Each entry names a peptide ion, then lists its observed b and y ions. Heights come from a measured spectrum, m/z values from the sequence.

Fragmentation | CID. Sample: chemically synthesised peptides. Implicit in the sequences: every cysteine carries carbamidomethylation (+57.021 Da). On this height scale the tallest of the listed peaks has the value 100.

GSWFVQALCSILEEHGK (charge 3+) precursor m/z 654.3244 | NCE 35
204.134 1 y2
300.143 1 y5^2+
331.140 4 b3
341.193 1 y3
356.685 1 y6^2+
413.227 1 y7^2+
456.743 3 y8^2+
470.236 1 y4
478.208 6 b4
536.758 4 y9^2+
577.277 7 b5
593.300 8 y10^2+
599.278 2 y5
628.819 8 y11^2+
692.848 42 y12^2+
705.336 1 b6
712.362 3 y6
742.382 76 y13^2+
776.373 1 b7
815.917 100 y14^2+
825.446 1 y7
889.457 1 b8
907.930 1 b16^2+
908.956 27 y15^2+
912.479 1 y8
952.472 1 y16^2+
1049.487 1 b9
1072.509 1 y9
1136.519 1 b10
1185.593 1 y10
1249.603 1 b11
1256.630 1 y11
1362.688 1 b12

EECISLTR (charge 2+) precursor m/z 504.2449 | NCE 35
175.119 3 y1
259.092 2 b2
276.167 25 y2
375.202 11 y6^2+
389.251 18 y3
419.123 2 b3
439.724 1 y7^2+
476.283 100 y4
532.207 2 b4
589.367 12 y5
619.239 1 b5
732.323 1 b6
749.397 8 y6
833.371 1 b7
878.440 1 y7

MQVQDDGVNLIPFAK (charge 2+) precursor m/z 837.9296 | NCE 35
260.106 4 b2
359.175 4 b3
365.218 2 y3
401.745 1 y7^2+
451.279 1 y8^2+
462.271 100 y4
487.233 2 b4
537.303 1 y10^2+
575.355 12 y5
602.260 3 b5
658.846 1 y12^2+
688.439 4 y6
708.380 4 y13^2+
717.287 4 b6
772.409 1 y14^2+
774.309 2 b7
802.482 14 y7
873.377 5 b8
901.551 2 y8
958.572 7 y9
987.420 2 b9
1073.599 7 y10
1100.504 10 b10
1188.626 11 y11
1213.588 73 b11
1310.641 1 b12
1316.684 10 y12
1415.753 11 y13
1457.709 2 b13
1528.746 2 b14
1543.812 1 y14

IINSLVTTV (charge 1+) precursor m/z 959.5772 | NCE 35
320.182 1 y3
341.218 3 b3
419.250 1 y4
428.250 11 b4
532.334 2 y5
541.334 33 b5
619.366 2 y6
640.403 100 b6
733.409 5 y7
741.451 44 b7
842.498 77 b8
846.493 1 y8

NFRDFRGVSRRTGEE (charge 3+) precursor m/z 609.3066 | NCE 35
262.119 1 b2
267.127 1 b4^2+
277.103 1 y2
296.140 1 y5^2+
334.124 1 y3
340.661 1 b5^2+
374.191 1 y6^2+
418.220 7 b3
418.712 7 b6^2+
435.172 2 y4
447.222 1 b7^2+
495.752 6 y9^2+
496.757 7 b8^2+
533.247 100 b4
540.273 5 b9^2+
573.802 22 y10^2+
618.323 3 b10^2+
647.337 69 y11^2+
680.315 1 b5
696.374 6 b11^2+
704.850 5 y12^2+
747.374 1 y6
775.408 2 b13^2+
834.406 1 y7
836.416 1 b6
839.930 2 b14^2+
856.435 1 y14^2+
893.438 1 b7
933.475 1 y8
990.496 1 y9
992.506 1 b8
1079.538 1 b9
1235.639 1 b10
1408.693 1 y12

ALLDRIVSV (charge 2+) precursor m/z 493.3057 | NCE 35
185.128 9 b2
205.118 47 y2
285.174 1 b5^2+
287.190 1 y5^2+
298.213 4 b3
304.187 11 y3
391.250 12 b7^2+
401.245 13 y7^2+
413.239 3 b4
417.271 3 y4
457.787 6 y8^2+
569.341 4 b5
573.372 2 y5
682.425 13 b6
688.399 11 y6
781.493 100 b7
801.483 30 y7
868.525 20 b8
914.567 1 y8

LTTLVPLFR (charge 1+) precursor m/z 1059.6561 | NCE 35
316.187 3 b3
322.187 4 y2
429.271 11 b4
435.271 2 y3
528.339 9 b5
532.324 100 y4
625.392 3 b6
631.393 21 y5
738.476 3 b7
744.477 26 y6
845.524 21 y7
885.544 4 b8
946.572 8 y8

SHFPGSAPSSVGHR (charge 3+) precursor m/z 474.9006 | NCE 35
156.593 1 y2^2+
175.119 2 y1
185.103 2 y3^2+
225.098 24 b2
234.638 1 y4^2+
235.113 1 b4^2+
278.154 3 y5^2+
307.140 1 b6^2+
312.178 3 y2
321.670 1 y6^2+
342.659 5 b7^2+
369.199 24 y3
370.196 81 y7^2+
372.167 35 b3
391.185 6 b8^2+
405.714 7 y8^2+
434.701 3 b9^2+
468.268 12 y4
469.219 8 b4
477.741 1 y10^2+
478.217 1 b10^2+
526.241 86 b5
526.268 86 y11^2+
527.751 3 b11^2+
555.300 13 y5
556.262 4 b12^2+
599.802 100 y12^2+
613.273 6 b6
624.791 3 b13^2+
642.332 16 y6
668.331 1 y13^2+
684.310 38 b7
739.385 22 y7
781.363 1 b8
810.422 1 y8
868.395 1 b9
897.454 1 y9
954.475 1 y10
955.427 1 b10
1054.495 1 b11
1111.517 1 b12

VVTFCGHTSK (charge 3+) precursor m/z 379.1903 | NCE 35
117.576 1 y2^2+
147.113 1 y1
199.144 100 b2
234.145 2 y2
236.629 1 y4^2+
265.140 1 y5^2+
300.192 5 b3
335.193 5 y3
345.155 7 y6^2+
401.189 1 b7^2+
447.260 2 b4
451.713 1 b8^2+
472.251 2 y4
495.229 7 b9^2+
518.748 41 y9^2+
529.273 6 y5
607.291 1 b5
664.312 1 b6
689.304 18 y6
801.371 1 b7
836.372 1 y7
937.420 1 y8

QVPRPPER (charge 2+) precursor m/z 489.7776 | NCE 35
175.119 10 y1
228.134 1 b2
241.148 1 b4^2+
249.637 1 y4^2+
289.674 1 b5^2+
304.162 1 y2
325.187 1 b3
338.200 1 b6^2+
376.214 9 y6^2+
401.214 1 y3
402.722 1 b7^2+
425.748 2 y7^2+
481.288 100 b4
498.267 7 y4
578.341 1 b5
654.368 1 y5
675.394 1 b6
751.421 6 y6
804.436 19 b7
850.489 1 y7

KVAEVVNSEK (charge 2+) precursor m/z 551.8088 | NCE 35
228.171 6 b2
264.163 1 b5^2+
276.155 3 y2
288.653 1 y5^2+
299.208 3 b3
313.697 1 b6^2+
338.187 1 y6^2+
363.187 8 y3
414.235 3 b8^2+
428.250 7 b4
438.227 1 y8^2+
477.230 16 y4
478.756 6 b9^2+
487.761 30 y9^2+
527.319 25 b5
576.299 25 y5
626.387 12 b6
675.367 24 y6
740.430 4 b7
804.410 17 y7
827.462 5 b8
875.447 100 y8
956.505 20 b9
974.515 68 y9

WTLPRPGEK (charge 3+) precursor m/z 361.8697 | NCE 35
138.581 1 y2^2+
147.113 12 y1
167.092 1 y3^2+
215.618 4 y4^2+
276.155 1 y2
288.134 11 b2
293.669 4 y5^2+
342.195 61 y6^2+
376.216 13 b6^2+
398.737 61 y7^2+
401.218 1 b3
404.727 1 b7^2+
430.230 7 y4
449.261 100 y8^2+
469.248 29 b8^2+
498.271 1 b4
586.331 1 y5
654.372 1 b5
683.383 6 y6
751.425 1 b6
796.468 1 y7
808.446 1 b7

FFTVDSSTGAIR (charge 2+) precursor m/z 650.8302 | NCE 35
288.203 11 y2
295.144 29 b2
346.190 1 y7^2+
359.240 7 y3
396.192 22 b3
416.262 20 y4
453.238 1 y9^2+
495.260 36 b4
503.762 15 y10^2+
517.309 17 y5
577.296 8 y11^2+
604.341 19 y6
610.287 20 b5
691.373 39 y7
697.319 5 b6
784.351 5 b7
806.400 100 y8
885.399 18 b8
905.469 39 y9
942.420 2 b9
1006.516 93 y10
1013.457 5 b10
1126.542 10 b11
1153.585 2 y11